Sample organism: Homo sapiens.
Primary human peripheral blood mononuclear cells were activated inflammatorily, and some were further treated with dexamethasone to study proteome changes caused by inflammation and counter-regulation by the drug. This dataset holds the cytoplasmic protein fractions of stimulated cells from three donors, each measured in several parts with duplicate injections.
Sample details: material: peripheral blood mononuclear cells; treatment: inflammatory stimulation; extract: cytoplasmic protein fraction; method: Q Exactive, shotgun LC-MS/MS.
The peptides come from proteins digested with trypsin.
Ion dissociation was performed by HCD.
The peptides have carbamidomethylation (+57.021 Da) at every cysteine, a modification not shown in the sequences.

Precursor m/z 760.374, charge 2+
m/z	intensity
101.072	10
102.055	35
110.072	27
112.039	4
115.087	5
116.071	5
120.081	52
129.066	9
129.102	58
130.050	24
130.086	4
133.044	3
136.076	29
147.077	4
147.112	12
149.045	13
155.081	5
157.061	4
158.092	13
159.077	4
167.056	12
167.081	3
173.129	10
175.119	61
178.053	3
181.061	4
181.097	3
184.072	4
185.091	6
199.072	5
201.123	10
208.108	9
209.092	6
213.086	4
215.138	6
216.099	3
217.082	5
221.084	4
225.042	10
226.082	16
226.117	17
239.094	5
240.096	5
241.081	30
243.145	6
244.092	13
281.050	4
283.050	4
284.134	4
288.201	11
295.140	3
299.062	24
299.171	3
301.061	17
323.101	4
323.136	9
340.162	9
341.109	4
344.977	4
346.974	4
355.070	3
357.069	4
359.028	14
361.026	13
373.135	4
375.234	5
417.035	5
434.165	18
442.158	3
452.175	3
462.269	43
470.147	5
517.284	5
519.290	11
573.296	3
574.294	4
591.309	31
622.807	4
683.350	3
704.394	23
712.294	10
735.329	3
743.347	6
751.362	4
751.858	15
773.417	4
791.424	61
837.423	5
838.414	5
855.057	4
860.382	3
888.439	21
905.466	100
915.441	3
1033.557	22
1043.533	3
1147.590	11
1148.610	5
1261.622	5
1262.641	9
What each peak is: a1 = 102.06; b1 = 130.05; y1-NH3 = 158.09; int SL-CO = 173.13; y1 = 175.12; int ES-H2O = 199.07; int SL = 201.12; int EN-CO = 216.10; int ES = 217.08; int EN-H2O = 226.08; b2-H2O = 241.08; int NK = 243.15; int EN = 244.09; y2 = 288.20; b3 = 373.14; y3 = 375.23; y4 = 462.27; b4-NH3 = 470.15; y9++ = 517.28; y5-H2O = 573.30; y5 = 591.31; y11-NH3++ = 622.81; y6 = 704.39; b6-NH3 = 712.29; precursor-H2O++ = 751.36; precursor-NH3++ = 751.86; y7-H2O = 773.42; y7 = 791.42; y8-NH3 = 888.44; y8 = 905.47; y9 = 1033.56; y10 = 1147.59
Shortlist: {"(+42.01)-SENNKNSLESSLR": "99%"}
Modifications: acetylation on the N-terminus | Elemental formula: C60H102N20O26 | Theoretical neutral mass: 1518.7274 Da | Share of listed intensity explained: 51% | Bond coverage: 11 of 12 | Source protein: Interferon-induced protein with tetratricopeptide repeats 2 (IFIT2, P09913) | Protein positions: 2-14 | Protein's organism: Homo sapiens | Observed mass: 1518.733 Da